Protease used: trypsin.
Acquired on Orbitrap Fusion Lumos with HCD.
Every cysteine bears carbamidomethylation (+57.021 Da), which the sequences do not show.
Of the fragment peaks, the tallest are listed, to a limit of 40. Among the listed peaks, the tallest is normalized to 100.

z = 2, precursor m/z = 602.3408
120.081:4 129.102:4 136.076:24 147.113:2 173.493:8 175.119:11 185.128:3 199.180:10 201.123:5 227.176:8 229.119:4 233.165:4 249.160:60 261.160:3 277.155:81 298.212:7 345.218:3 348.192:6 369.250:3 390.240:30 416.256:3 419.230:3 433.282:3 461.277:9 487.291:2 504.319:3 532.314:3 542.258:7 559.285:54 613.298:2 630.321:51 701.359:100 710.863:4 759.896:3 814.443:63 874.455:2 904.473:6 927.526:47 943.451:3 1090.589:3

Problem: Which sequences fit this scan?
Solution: LYLLAAPSAER (99%)

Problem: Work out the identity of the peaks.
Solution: 136.076 = immonium Y; 175.119 = y1; 185.128 = internal-LA; 199.180 = internal-LL-28; 227.176 = internal-LL; 249.160 = a2; 277.155 = b2; 298.212 = internal-LLA; 369.250 = internal-LLAA; 390.240 = b3; 461.277 = internal-YLLA; 542.258 = y5-17; 559.285 = y5; 613.298 = y6-17; 630.321 = y6; 701.359 = y7; 814.443 = y8; 927.526 = y9; 1090.589 = y10

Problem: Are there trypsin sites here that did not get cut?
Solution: No, none.

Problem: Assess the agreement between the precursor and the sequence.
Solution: Calculated m/z 602.3402 implies an error of +0.9 ppm.

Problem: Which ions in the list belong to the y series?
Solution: y1, y5, y6, y7, y8, y9 and y10.